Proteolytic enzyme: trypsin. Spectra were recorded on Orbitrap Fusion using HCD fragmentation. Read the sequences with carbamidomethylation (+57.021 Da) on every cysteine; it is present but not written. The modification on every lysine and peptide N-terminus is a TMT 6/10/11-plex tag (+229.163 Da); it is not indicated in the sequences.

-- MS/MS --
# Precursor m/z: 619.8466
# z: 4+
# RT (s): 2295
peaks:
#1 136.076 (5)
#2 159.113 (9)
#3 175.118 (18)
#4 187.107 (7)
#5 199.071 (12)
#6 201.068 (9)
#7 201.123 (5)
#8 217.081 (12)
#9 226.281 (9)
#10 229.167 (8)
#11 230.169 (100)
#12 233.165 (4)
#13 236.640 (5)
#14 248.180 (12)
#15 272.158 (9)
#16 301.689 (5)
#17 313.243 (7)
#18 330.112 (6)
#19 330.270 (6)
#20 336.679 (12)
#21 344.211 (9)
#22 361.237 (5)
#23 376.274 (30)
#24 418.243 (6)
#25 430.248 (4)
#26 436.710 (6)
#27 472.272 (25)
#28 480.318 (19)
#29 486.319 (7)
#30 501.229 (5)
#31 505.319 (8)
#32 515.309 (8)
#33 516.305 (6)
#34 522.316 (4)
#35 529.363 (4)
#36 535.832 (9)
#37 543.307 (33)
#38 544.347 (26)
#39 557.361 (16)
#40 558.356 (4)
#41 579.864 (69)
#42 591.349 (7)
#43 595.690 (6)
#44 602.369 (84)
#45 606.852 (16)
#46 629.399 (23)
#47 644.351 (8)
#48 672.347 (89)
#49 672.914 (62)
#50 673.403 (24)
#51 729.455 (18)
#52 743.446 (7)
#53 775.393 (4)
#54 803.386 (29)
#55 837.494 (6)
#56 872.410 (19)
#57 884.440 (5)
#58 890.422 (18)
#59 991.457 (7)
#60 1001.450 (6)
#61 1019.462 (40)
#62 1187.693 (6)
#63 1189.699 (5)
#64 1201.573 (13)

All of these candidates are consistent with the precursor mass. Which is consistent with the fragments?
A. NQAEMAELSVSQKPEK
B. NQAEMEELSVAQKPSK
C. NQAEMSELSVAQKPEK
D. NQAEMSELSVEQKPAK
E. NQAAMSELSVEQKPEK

The answer is C. b and y ions that find a matching peak: 12 for A, 7 for B, 18 for C, 13 for D and 9 for E.

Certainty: very strong
Assignments:
ion	m/z
SV-CO internal	159.113
SV internal	187.107
SE-H2O internal	199.071
LS internal	201.123
SE internal	217.081
intact tag	230.169
y3++	301.689
b1	344.211
y1	376.274
b2	472.272
y4++	480.318
QK internal	486.319
y2	505.319
a3	515.309
y5-NH3++	535.832
b3	543.307
y5++	544.347
AQK internal	557.361
y6++	579.864
y3	602.369
y7++	629.399
a4	644.351
b4	672.347
y8++	672.914
y9++	729.455
a5	775.393
b5	803.386
y11++	837.494
b6-H2O	872.410
b6	890.422
b7-H2O	1001.450
b7	1019.462
b9-H2O	1201.573